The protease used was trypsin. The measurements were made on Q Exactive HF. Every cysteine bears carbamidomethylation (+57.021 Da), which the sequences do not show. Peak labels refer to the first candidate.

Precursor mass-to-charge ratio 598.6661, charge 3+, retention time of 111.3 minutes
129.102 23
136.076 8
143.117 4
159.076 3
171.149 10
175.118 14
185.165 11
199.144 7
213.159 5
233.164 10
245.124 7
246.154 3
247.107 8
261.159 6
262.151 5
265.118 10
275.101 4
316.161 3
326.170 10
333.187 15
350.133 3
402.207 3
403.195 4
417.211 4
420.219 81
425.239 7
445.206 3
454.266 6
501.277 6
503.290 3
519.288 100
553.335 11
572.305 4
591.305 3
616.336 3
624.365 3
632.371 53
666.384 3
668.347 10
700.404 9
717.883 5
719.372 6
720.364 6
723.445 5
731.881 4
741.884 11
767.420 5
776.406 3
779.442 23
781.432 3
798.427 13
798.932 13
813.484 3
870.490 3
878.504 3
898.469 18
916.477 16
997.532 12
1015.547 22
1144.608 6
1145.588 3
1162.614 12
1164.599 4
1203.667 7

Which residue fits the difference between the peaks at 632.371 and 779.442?
For a gap of 147.071, the match is phenylalanine (F), with residue mass 147.068.

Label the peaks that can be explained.
y1 175.118, y2 262.151, y3 333.187, y4 420.219, y5 519.288, y6 632.371, y7 779.442, y8 878.504, y11 1203.667, y12++ 666.384, b3 350.133, b5 591.305, b8 916.477, b9 1015.547, b10 1162.614, y2-NH3 245.124, y3-NH3 316.161, y4-H2O 402.207, y4-NH3 403.195, y5-H2O 501.277, b2-H2O 275.101, b4-H2O 445.206, b8-H2O 898.469, b9-H2O 997.532, b10-H2O 1144.608, b10-NH3 1145.588, a2 265.118, int. SA 159.076, int. LV-CO 185.165, int. LV 213.159, int. FL-CO 233.164, int. FL 261.159, int. PLD 326.170, int. PLDV 425.239, int. KPLD 454.266, int. PLDVF 572.305, imm Y 136.076

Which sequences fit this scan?
EYGLKPLDVFLVSASR, confident, 99%

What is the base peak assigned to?
At m/z 519.288: y5, corresponding to the last 5 residues (VSASR), charge 1+.

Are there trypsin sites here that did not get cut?
No, none.

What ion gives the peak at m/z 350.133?
What appears at m/z 350.133 is b3, namely the first 3 residues (EYG), charge 1+.

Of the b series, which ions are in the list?
b3, b5, b8, b9 and b10.